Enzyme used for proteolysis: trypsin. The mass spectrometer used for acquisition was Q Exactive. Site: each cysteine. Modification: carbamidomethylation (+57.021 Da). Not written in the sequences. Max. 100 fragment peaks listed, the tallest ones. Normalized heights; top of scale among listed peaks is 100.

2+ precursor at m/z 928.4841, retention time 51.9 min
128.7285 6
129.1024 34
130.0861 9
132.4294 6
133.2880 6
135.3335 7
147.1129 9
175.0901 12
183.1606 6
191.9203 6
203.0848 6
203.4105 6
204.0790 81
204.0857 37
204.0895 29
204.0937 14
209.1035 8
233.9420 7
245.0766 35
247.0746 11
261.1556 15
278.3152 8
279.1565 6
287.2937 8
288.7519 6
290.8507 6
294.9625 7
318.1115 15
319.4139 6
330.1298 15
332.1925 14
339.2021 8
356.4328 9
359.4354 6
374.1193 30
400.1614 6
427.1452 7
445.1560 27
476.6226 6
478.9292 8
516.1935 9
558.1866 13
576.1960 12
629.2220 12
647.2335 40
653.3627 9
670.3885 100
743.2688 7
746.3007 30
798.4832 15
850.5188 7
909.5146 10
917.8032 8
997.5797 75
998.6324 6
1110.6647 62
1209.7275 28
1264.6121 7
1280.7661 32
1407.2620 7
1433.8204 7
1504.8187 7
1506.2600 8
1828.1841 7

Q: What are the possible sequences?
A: AMDEEAVIAQKPLQANK
Confidence: 99%

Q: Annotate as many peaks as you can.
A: 670.3885 (y6) | 997.5797 (y9) | 1110.6647 (y10) | 647.2335 (b6) | 245.0766 (int DE) | 129.1024 (y1-H2O) | 1280.7661 (y12) | 374.1193 (int DEE) | 746.3007 (b7) | 1209.7275 (y11) | 445.1560 (int DEEA) | 261.1556 (y2) | 318.1115 (b3) | 798.4832 (y7) | 330.1298 (int EEA) | 332.1925 (y3) | 558.1866 (b5-H2O) | 629.2220 (b6-H2O) | 175.0901 (a2) | 576.1960 (b5) | 247.0746 (int MD) | 909.5146 (y8-NH3) | 130.0861 (y1-NH3) | 653.3627 (y6-NH3) | 147.1129 (y1) | 339.2021 (int PLQ) | 203.0848 (b2)

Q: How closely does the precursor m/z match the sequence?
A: Compared with the calculated m/z (928.4828), the error amounts to +1.5 ppm.

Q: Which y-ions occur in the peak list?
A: y1, y2, y3, y6, y7, y9, y10, y11 and y12.